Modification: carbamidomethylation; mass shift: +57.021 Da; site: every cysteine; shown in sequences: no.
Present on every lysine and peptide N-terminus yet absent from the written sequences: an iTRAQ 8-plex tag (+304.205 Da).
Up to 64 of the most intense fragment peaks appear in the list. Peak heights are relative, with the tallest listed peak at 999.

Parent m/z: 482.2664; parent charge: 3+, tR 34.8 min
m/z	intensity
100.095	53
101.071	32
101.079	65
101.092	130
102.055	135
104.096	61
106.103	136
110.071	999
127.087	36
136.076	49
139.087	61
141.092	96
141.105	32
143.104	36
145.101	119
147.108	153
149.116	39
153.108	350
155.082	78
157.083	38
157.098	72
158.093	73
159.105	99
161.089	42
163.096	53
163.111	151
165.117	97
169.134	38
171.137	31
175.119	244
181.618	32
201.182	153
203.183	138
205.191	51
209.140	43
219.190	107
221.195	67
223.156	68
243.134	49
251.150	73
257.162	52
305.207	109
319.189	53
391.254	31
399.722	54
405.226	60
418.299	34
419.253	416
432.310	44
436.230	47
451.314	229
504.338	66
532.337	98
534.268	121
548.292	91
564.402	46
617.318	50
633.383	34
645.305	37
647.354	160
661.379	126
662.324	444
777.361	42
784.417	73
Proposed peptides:
  NLEHLEMVR	confident, 99%
Mods: only the fixed ones; Elemental formula: C55[13C]7H105N18[15N]O18S; Precursor mass error: -2.6 ppm; Explained intensity: 40%; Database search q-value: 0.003; Protein's organism: Capra hircus; Observed mass: 1443.777 Da
Ion assignments:
110.071	imm H
419.253	b1+
175.119	y1+
647.354	y5+
102.055	imm E
661.379	b3+
534.268	y4+
532.337	b2+
158.093	y1-NH3+
784.417	y6+
504.338	a2+
405.226	y3+
399.722	b4++
257.162	y2-NH3+
633.383	a3+
391.254	a1+

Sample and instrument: The sample material stems from Capra hircus. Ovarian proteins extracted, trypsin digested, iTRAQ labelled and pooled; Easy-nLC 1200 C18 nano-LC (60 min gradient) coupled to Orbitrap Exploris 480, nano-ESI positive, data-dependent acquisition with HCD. The protein sample was treated with trypsin for digestion.